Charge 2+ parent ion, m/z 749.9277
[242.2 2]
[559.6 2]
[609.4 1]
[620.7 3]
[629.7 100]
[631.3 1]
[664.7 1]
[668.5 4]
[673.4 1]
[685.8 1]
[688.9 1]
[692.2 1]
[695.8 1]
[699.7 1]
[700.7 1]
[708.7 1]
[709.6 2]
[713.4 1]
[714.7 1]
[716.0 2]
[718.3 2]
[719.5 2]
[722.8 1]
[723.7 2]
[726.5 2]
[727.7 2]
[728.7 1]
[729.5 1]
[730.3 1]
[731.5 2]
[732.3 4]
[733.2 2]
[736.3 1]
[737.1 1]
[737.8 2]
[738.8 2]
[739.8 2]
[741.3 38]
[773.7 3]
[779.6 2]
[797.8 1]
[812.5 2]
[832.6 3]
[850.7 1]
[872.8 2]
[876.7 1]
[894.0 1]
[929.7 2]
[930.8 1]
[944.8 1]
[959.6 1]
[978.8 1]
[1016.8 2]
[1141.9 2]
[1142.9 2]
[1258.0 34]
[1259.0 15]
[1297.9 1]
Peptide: QIPGSSGVTLGELLK
Match probability: 0.99
Modified residues: none | Calculated mass: 1497.8403 Da | Error: +0.4 ppm | Explained intensity: 71% | Precursor neutral mass: 1497.841 Da | Order not shown by the fragments: Q1-I2, P3-S5, G7-V8, T9-K15
Fragment annotation:
- 629.7: y13(2+)
- 741.3: precursor-18(2+)
- 773.7: y7
- 929.7: y9
- 930.8: y9 isotope
- 1016.8: y10
- 1258.0: y13
- 1259.0: y13 isotope

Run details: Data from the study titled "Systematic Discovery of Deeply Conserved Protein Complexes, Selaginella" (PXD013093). The sample analysed here came from Selaginella moellendorffii. Experimental condition: run type: fraction series; material: green tissue; extract: native protein extract, size exclusion chromatography; fraction: SEC fraction 23. Digestion of the proteins employed trypsin. MS/MS acquired on Orbitrap Fusion Lumos. Fragment masses are of low resolution, good to about 0.5 m/z.